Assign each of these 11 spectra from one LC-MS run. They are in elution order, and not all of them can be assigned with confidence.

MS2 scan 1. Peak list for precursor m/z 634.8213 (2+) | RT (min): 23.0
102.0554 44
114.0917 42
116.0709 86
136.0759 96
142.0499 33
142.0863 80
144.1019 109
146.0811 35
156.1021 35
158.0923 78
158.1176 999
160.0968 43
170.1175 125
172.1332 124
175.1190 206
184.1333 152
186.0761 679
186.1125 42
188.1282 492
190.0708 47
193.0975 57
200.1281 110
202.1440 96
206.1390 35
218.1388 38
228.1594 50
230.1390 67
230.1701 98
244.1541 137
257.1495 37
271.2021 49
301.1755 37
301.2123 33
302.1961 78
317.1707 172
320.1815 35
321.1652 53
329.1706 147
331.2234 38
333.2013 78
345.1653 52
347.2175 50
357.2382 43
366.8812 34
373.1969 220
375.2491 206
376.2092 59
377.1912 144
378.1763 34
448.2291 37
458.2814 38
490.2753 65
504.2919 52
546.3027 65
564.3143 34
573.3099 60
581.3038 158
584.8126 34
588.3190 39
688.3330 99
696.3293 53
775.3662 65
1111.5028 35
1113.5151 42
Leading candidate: [+229.1629]-K[+100.0160]DDSVGYR [possible, 40%]
Annotated peaks: 175.1190 -> y1, 581.3038 -> y5, 696.3293 -> y6, 458.2814 -> b1, 573.3099 -> b2, 688.3330 -> b3, 775.3662 -> b4, 158.0923 -> y1-NH3, 377.1912 -> y3-H2O, 378.1763 -> y3-NH3, 136.0759 -> Y immonium, 230.1701 -> tag ion

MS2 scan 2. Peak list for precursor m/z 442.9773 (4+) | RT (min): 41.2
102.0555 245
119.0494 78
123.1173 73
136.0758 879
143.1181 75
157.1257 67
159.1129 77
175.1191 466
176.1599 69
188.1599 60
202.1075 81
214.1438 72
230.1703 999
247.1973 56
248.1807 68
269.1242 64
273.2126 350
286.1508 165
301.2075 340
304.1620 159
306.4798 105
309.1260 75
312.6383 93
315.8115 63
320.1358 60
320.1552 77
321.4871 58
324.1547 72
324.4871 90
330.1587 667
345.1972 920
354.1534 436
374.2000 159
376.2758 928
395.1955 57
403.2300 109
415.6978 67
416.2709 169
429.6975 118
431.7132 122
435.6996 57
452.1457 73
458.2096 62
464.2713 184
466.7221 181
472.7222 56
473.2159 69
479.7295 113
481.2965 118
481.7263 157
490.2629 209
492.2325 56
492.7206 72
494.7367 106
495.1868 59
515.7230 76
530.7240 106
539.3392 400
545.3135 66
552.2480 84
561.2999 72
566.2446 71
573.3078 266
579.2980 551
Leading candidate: [+229.1629]-AYDLQSDAVYK[+229.1629] with a calcium ion in place of two protons (+37.947 Da); the site is not settled [probable, 90%]
Annotated peaks: 376.2758 -> y1, 539.3392 -> y2, 431.7132 -> y5²⁺, 301.2075 -> b1, 464.2713 -> b2, 579.2980 -> b3, 273.2126 -> a1, 136.0758 -> Y immonium, 230.1703 -> tag ion

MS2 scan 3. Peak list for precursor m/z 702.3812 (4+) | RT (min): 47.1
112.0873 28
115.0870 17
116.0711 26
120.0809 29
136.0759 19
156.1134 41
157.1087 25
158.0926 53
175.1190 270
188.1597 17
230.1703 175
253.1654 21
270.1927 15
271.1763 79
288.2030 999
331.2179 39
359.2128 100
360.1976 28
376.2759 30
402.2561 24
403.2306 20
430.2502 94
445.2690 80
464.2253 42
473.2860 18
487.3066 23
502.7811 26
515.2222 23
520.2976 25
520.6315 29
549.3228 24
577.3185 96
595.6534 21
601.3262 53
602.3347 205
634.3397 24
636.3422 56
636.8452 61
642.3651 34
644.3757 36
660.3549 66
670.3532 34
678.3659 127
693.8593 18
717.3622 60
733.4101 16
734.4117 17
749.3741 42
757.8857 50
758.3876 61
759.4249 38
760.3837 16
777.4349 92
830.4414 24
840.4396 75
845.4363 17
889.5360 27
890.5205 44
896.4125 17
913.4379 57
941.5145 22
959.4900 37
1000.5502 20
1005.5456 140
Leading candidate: [+229.1629]-EAFTVIDQN[+0.9840]RDGIIDK[+229.1629]EDLR [likely, 75%]; [+229.1629]-EAFTVIDQ[+0.9840]NRDGIIDK[+229.1629]EDLR [unlikely, 20%]
Annotated peaks for the leading candidate: 175.1190 -> y1, 288.2030 -> y2, 403.2306 -> y3, 889.5360 -> y5, 445.2690 -> y5²⁺, 502.7811 -> y6²⁺, 644.3757 -> y9²⁺, 520.2976 -> y11³⁺, 601.3262 -> y13³⁺, 359.2128 -> b1, 430.2502 -> b2, 577.3185 -> b3, 678.3659 -> b4, 777.4349 -> b5, 890.5205 -> b6, 1005.5456 -> b7, 760.3837 -> b11²⁺, 845.4363 -> b13²⁺, 959.4900 -> b15²⁺, 840.4396 -> b18³⁺, 157.1087 -> y1-H2O, 158.0926 -> y1-NH3, 270.1927 -> y2-H2O, 271.1763 -> y2-NH3, 660.3549 -> b4-H2O, 759.4249 -> b5-H2O, 693.8593 -> b10-H2O²⁺, 331.2179 -> a1, 402.2561 -> a2, 549.3228 -> a3, 487.3066 -> internal K[+229.1629]E, 515.2222 -> internal DQN[+0.9840]R, 602.3347 -> internal DK[+229.1629]E, 717.3622 -> internal DK[+229.1629]ED, 112.0873 -> R-NH3 immonium, 120.0809 -> F immonium, 230.1703 -> tag ion, 520.6315 -> y11³⁺ isotope

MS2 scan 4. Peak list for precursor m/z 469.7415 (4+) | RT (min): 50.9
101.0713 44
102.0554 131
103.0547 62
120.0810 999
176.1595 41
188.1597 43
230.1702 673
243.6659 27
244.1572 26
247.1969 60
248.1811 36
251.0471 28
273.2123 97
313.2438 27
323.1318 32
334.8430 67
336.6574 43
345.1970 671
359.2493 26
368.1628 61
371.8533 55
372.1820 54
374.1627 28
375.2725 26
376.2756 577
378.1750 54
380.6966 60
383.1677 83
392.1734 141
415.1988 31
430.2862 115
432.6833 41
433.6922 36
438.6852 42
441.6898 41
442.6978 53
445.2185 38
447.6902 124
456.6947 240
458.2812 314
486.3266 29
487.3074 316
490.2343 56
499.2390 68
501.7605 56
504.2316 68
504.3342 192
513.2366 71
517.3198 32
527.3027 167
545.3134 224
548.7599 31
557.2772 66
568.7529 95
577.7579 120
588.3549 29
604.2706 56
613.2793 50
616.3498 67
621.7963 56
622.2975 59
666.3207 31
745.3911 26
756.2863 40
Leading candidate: no confident match

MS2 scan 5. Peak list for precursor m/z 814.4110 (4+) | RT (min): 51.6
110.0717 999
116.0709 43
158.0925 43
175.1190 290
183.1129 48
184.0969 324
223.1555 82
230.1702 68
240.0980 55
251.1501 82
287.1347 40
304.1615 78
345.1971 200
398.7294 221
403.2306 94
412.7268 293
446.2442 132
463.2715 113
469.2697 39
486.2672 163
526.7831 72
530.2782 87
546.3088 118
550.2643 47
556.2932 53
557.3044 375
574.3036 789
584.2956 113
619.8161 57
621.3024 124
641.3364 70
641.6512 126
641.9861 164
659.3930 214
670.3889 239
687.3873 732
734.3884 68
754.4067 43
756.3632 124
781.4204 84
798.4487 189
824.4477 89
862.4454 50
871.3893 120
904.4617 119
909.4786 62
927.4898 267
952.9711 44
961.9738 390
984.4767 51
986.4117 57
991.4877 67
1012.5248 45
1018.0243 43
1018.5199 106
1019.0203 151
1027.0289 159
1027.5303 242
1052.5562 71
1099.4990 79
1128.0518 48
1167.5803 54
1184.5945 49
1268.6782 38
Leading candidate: [+229.1629]-DTQLHLDDALRGQ[+0.9840]EDLK[+100.0160]EQLAMVER with an M+1 precursor [possible, 45%]; [+229.1629]-DTQLHLDDALRGQEDLK[+100.0160]EQ[+0.9840]LAMVER with an M+1 precursor [possible, 40%]; [+229.1629]-DTQLHLDDALRGQEDLK[+100.0160]EQLAMVER with an M+2 precursor [unlikely, 10%]
Annotated peaks for the leading candidate: 175.1190 -> y1, 304.1615 -> y2, 403.2306 -> y3, 345.1971 -> b1, 446.2442 -> b2, 574.3036 -> b3, 687.3873 -> b4, 824.4477 -> b5, 412.7268 -> b5²⁺, 469.2697 -> b6²⁺, 1052.5562 -> b7, 526.7831 -> b7²⁺, 1167.5803 -> b8, 584.2956 -> b8²⁺, 619.8161 -> b9²⁺, 754.4067 -> b11²⁺, 158.0925 -> y1-NH3, 287.1347 -> y2-NH3, 556.2932 -> b3-H2O, 546.3088 -> a3, 659.3930 -> a4, 223.1555 -> internal LH-CO, 251.1501 -> internal LH, 110.0717 -> H immonium, 230.1702 -> tag ion

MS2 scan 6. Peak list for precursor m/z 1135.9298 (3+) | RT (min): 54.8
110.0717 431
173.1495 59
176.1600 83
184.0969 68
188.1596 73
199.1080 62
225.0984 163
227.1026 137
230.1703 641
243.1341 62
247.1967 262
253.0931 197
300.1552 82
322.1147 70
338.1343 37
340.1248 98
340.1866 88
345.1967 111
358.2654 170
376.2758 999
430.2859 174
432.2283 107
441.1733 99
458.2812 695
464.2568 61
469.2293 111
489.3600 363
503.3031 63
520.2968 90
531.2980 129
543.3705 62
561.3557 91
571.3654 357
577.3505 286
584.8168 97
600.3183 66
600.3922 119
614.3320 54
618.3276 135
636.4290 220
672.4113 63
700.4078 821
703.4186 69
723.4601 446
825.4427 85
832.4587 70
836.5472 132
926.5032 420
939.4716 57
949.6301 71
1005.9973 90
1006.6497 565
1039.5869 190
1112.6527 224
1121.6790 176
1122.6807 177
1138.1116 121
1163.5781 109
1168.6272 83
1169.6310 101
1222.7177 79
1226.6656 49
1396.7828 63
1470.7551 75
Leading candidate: [+229.1629]-K[+100.0160]IEPELEGSSAVTSHDSSTN[+0.9840]GLISFIK[+229.1629] [probable, 90%]
Cleavages seen: 17 of 26
Annotated peaks: 376.2758 -> y1, 489.3600 -> y2, 636.4290 -> y3, 723.4601 -> y4, 836.5472 -> y5, 949.6301 -> y6, 1006.6497 -> y7, 1121.6790 -> y8, 1222.7177 -> y9, 1396.7828 -> y11, 458.2812 -> b1, 571.3654 -> b2, 700.4078 -> b3, 926.5032 -> b5, 1039.5869 -> b6, 520.2968 -> b6²⁺, 1168.6272 -> b7, 584.8168 -> b7²⁺, 1470.7551 -> b11, 358.2654 -> y1-H2O, 939.4716 -> b15-NH3²⁺, 430.2859 -> a1, 543.3705 -> a2, 672.4113 -> a3, 199.1080 -> internal EP-CO, 225.0984 -> internal SH, 227.1026 -> internal EP, 243.1341 -> internal IE, 253.0931 -> internal HD, 300.1552 -> internal LEG, 322.1147 -> internal SHD-H2O, 340.1248 -> internal SHD, 340.1866 -> internal IEP, 441.1733 -> internal TSHD, 469.2293 -> internal IEPE, 110.0717 -> H immonium, 230.1703 -> tag ion, 1122.6807 -> y8 isotope, 1169.6310 -> b7 isotope

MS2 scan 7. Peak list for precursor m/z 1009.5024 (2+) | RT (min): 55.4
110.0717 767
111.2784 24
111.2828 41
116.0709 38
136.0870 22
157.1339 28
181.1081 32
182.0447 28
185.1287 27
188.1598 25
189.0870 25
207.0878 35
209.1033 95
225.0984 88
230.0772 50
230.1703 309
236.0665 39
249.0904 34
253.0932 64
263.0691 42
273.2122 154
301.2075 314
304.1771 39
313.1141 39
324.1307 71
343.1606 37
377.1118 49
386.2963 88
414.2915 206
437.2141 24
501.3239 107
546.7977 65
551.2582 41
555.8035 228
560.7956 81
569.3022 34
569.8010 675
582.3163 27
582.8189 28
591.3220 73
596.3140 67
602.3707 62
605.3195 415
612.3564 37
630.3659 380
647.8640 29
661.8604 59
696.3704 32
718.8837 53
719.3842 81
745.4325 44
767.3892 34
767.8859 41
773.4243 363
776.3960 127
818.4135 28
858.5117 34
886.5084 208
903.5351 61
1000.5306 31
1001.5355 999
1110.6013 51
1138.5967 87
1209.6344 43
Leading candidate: [+229.1629]-AISEE[+14.0157]LDHALNDM[+15.9949]TSI [probable, 90%]
Cleavages seen: 12 of 15
Annotated peaks: 301.2075 -> b1, 414.2915 -> b2, 501.3239 -> b3, 630.3659 -> b4, 773.4243 -> b5, 886.5084 -> b6, 1001.5355 -> b7, 1138.5967 -> b8, 569.8010 -> b8²⁺, 1209.6344 -> b9, 605.3195 -> b9²⁺, 661.8604 -> b10²⁺, 718.8837 -> b11²⁺, 776.3960 -> b12²⁺, 612.3564 -> b4-H2O, 560.7956 -> b8-H2O²⁺, 596.3140 -> b9-H2O²⁺, 767.3892 -> b12-H2O²⁺, 767.8859 -> b12-NH3²⁺, 273.2122 -> a1, 386.2963 -> a2, 602.3707 -> a4, 745.4325 -> a5, 858.5117 -> a6, 1110.6013 -> a8, 157.1339 -> internal AL-CO, 181.1081 -> internal HA-CO, 185.1287 -> internal AL, 189.0870 -> internal TS, 209.1033 -> internal HA, 225.0984 -> internal DH-CO, 230.0772 -> internal ND, 249.0904 -> internal M[+15.9949]T, 253.0932 -> internal DH, 263.0691 -> internal DM[+15.9949], 324.1307 -> internal DHA, 343.1606 -> internal LND, 377.1118 -> internal NDM[+15.9949], 437.2141 -> internal LDHA, 110.0717 -> H immonium, 230.1703 -> tag ion, 719.3842 -> b11²⁺ isotope

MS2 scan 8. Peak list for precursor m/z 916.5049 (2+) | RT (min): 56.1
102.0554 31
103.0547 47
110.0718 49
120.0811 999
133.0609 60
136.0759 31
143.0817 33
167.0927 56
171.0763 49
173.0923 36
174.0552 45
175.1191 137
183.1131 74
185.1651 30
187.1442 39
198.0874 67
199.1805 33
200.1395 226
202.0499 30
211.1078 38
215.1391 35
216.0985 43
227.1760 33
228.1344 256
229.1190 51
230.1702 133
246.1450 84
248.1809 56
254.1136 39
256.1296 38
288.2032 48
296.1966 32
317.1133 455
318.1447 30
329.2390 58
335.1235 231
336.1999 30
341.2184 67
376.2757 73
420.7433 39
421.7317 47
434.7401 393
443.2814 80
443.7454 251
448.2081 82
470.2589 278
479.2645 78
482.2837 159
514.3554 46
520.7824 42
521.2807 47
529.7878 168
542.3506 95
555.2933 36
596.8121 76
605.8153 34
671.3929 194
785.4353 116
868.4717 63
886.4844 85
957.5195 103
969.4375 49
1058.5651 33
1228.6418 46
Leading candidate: [+229.1629]-VNVENTATSTILNIN [confident, 99%]
Cleavages seen: 10 of 14
Peptide ends: one end was not made by the enzyme
Annotated peaks: 133.0609 -> y1, 246.1450 -> y2, 329.2390 -> b1, 443.2814 -> b2, 542.3506 -> b3, 671.3929 -> b4, 785.4353 -> b5, 886.4844 -> b6, 957.5195 -> b7, 1058.5651 -> b8, 228.1344 -> y2-H2O, 229.1190 -> y2-NH3, 868.4717 -> b6-H2O, 1228.6418 -> b10-H2O, 514.3554 -> a3, 102.0554 -> E immonium, 230.1702 -> tag ion

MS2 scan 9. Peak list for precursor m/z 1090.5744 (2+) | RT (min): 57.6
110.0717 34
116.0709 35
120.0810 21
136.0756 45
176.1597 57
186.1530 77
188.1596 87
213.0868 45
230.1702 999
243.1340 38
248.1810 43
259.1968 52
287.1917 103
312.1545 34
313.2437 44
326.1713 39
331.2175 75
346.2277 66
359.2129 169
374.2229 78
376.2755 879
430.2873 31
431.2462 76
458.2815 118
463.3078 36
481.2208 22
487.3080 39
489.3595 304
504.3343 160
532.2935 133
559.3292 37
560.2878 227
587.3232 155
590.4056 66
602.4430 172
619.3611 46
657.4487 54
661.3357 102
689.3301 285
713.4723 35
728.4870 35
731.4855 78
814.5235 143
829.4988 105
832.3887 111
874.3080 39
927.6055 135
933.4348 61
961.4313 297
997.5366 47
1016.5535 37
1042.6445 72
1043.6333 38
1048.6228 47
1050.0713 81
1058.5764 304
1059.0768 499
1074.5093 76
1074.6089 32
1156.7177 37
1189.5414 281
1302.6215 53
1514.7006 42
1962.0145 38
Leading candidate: [+229.1629]-GSGEEE[+14.0157]EIDIM[+15.9949]ELLK[+229.1629] [probable, 90%]
Cleavages seen: 14 of 14
Annotated peaks: 376.2755 -> y1, 489.3595 -> y2, 602.4430 -> y3, 731.4855 -> y4, 287.1917 -> b1, 374.2229 -> b2, 431.2462 -> b3, 560.2878 -> b4, 689.3301 -> b5, 832.3887 -> b6, 961.4313 -> b7, 1074.5093 -> b8, 1189.5414 -> b9, 1302.6215 -> b10, 713.4723 -> y4-H2O, 814.5235 -> y5-CH4SO, 927.6055 -> y6-CH4SO, 1514.7006 -> b12-CH4SO, 259.1968 -> a1, 346.2277 -> a2, 532.2935 -> a4, 661.3357 -> a5, 933.4348 -> a7, 1058.5764 -> prec-CH4SO²⁺, 243.1340 -> internal EI, 230.1702 -> tag ion, 1059.0768 -> prec-CH4SO²⁺ isotope

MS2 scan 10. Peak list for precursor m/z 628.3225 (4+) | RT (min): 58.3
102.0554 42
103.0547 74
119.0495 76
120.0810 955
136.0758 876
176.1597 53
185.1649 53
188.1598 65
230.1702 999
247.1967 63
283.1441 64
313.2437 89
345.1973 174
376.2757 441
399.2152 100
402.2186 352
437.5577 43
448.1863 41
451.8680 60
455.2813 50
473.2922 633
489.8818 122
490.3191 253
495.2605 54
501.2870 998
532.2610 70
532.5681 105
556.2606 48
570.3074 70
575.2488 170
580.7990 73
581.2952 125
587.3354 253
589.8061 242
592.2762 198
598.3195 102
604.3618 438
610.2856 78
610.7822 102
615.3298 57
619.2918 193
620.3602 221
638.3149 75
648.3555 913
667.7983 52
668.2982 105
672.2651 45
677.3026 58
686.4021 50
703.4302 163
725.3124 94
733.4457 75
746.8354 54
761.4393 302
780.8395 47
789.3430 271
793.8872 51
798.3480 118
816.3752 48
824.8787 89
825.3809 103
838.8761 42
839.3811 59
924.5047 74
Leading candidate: [+229.1629]-DGVFLYFEDNAGVIVNNK[+229.1629] and a calcium ion in place of two protons (+37.947 Da), position not fixed by the fragments [probable, 90%]
Annotated peaks: 376.2757 -> y1, 490.3191 -> y2, 604.3618 -> y3, 703.4302 -> y4, 793.8872 -> y12²⁺, 345.1973 -> b1, 402.2186 -> b2, 501.2870 -> b3, 648.3555 -> b4, 761.4393 -> b5, 924.5047 -> b6, 587.3354 -> y3-NH3, 686.4021 -> y4-NH3, 473.2922 -> a3, 620.3602 -> a4, 733.4457 -> a5, 102.0554 -> E immonium, 120.0810 -> F immonium, 136.0758 -> Y immonium, 230.1702 -> tag ion

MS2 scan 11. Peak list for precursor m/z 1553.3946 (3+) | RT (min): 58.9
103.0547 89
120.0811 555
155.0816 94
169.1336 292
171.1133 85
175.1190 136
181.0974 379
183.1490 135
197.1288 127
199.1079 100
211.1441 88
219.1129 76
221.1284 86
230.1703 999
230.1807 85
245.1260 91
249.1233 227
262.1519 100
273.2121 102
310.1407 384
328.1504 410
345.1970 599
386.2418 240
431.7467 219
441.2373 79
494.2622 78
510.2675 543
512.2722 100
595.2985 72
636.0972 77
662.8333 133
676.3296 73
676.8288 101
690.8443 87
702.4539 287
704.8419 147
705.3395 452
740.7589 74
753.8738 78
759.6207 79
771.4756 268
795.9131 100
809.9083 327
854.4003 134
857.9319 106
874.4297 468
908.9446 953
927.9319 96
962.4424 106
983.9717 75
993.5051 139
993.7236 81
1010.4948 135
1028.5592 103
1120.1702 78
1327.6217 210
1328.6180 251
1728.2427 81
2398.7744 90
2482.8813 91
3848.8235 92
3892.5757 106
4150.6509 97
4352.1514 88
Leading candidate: [+229.1629]-DK[+229.1629]C[+57.0215]P[+15.9949]C[+57.0215]C[+57.0215]YGPLEC[+57.0215]P[+15.9949]VFPTELAFALDTSEGVTQDTFSR [unlikely, 10%]; [+229.1629]-DK[+229.1629]C[+57.0215]P[+15.9949]C[+57.0215]C[+57.0215]YGPLEC[+57.0215]PVFP[+15.9949]TELAFALDTSEGVTQDTFSR [unlikely, 10%]; [+229.1629]-DK[+229.1629]C[+57.0215]PC[+57.0215]C[+57.0215]YGP[+15.9949]LEC[+57.0215]PVFP[+15.9949]TELAFALDTSEGVTQDTFSR [unlikely, 10%]; [+229.1629]-DK[+229.1629]C[+57.0215]PC[+57.0215]C[+57.0215]YGP[+15.9949]LEC[+57.0215]P[+15.9949]VFPTELAFALDTSEGVTQDTFSR [unlikely, 10%]
Annotated peaks for the leading candidate: 175.1190 -> y1, 262.1519 -> y2, 510.2675 -> y4, 854.4003 -> y7, 1010.4948 -> y9, 1327.6217 -> y12, 345.1970 -> b1, 702.4539 -> b2, 431.7467 -> b3²⁺, 927.9319 -> b11²⁺, 245.1260 -> y2-NH3, 310.1407 -> internal PTE-H2O, 328.1504 -> internal PTE, 441.2373 -> internal PTEL, 512.2722 -> internal PTELA, 120.0811 -> F immonium, 230.1703 -> tag ion, 1328.6180 -> y12 isotope

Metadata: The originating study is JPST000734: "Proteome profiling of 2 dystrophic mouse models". Organism: Mus musculus. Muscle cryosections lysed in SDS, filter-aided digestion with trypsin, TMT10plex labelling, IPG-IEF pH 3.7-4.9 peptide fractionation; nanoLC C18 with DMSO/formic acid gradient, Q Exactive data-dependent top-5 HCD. The sample: strain: C57BL/6 background; material: tibialis anterior muscle; health: mixed: healthy and Duchenne muscular dystrophy models; time: 80 weeks of age; multiplexed genotypes: wild type, mdx, mdx52 (3 mice each); fraction: IEF fraction 14. The digesting enzyme was trypsin. Instrument: Q Exactive, HCD.